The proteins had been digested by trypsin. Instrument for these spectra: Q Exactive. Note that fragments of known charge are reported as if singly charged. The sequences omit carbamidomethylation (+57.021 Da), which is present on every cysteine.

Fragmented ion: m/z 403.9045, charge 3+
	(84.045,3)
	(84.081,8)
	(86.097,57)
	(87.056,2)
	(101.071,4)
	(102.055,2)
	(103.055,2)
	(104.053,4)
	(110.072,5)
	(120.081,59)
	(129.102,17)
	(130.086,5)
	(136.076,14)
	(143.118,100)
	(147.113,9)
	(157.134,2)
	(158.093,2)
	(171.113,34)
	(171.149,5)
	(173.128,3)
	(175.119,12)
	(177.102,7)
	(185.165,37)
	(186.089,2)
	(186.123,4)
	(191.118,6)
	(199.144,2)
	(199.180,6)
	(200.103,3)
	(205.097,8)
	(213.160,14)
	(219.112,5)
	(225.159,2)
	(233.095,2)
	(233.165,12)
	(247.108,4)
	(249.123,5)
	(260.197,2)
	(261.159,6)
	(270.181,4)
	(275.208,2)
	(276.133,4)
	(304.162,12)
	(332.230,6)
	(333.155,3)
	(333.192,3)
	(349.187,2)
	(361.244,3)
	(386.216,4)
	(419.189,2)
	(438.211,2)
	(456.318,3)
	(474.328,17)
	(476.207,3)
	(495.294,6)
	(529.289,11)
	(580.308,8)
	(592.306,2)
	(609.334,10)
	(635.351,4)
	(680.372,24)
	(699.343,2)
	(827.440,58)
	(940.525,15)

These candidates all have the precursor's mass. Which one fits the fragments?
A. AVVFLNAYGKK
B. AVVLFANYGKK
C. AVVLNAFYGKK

B - AVVLFANYGKK. Ion matches (b and y): 8 for A, 10 for B and 8 for C.

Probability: 99%
Assignments: y1 = 147.113, y2 = 275.208, y3 = 332.230, y4 = 495.294, y5 = 609.334, y6 = 680.372, y7 = 827.440, y8 = 940.525, b2 = 171.113, b3 = 270.181, y1-H2O = 129.102, y1-NH3 = 130.086, y5-NH3 = 592.306, a2 = 143.118, int(AN-CO) = 158.093, int(VV-CO) = 171.149, int(VL-CO) = 185.165, int(AN) = 186.089, int(GK) = 186.123, int(FA-CO) = 191.118, int(VV) = 199.144, int(VL) = 213.160, int(FA) = 219.112, int(LF-CO) = 233.165, int(LF) = 261.159, int(FAN) = 333.155, int(YGK) = 349.187, imm(K-NH3) = 84.081, imm(L/I) = 86.097, imm(N) = 87.056, imm(F) = 120.081, imm(Y) = 136.076